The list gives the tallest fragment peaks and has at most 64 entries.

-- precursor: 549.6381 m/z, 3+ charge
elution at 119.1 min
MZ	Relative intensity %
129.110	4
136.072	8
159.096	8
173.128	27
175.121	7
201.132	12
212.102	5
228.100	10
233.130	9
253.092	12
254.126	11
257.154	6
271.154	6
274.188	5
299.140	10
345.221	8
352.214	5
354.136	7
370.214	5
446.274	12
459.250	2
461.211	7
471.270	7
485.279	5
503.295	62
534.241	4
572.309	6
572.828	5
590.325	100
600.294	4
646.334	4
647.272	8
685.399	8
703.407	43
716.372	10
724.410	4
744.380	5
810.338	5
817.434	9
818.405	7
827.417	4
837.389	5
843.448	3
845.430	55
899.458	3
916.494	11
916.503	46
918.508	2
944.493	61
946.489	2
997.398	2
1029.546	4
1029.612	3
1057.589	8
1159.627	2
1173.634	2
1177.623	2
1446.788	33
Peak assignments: 175.12 is y1, 274.19 is y2, 345.22 is y3, 446.27 is y4, 503.30 is y5, 590.33 is y6, 703.41 is y7, 352.21 is y7++, 1446.79 is y14, 471.27 is b4, 845.43 is b8, 944.49 is b9, 1057.59 is b10, 485.28 is y5-H2O, 572.31 is y6-H2O, 685.40 is y7-H2O, 1159.63 is y12-NH3, 827.42 is b8-H2O, 173.13 is a2, 817.43 is a8, 916.50 is a9, 271.15 is int(NR)
Top hit: TVNRPYGGVLSGTAVR
Posterior probability: 99%
Close rivals: none in contention
Theoretical neutral mass: 1645.8900 Da | Precursor mass error: +1.5 ppm | Intensity explained: 71% | Cleavages seen: 10 of 15 | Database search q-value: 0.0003 | Observed mass: 1645.892 Da

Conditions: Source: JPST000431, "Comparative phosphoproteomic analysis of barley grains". The study asks how abscisic acid signalling through protein phosphorylation changes during after-ripening, when barley seed dormancy is lost. Phosphoproteomes of embryos from barley grains were compared. Conditions of this sample: organism: Hordeum vulgare; material: seed embryo; extract: phosphopeptide enrichment (HAMMOC). Peptides were produced with trypsin as the protease. The experiment used TripleTOF 5600 as its mass spectrometer.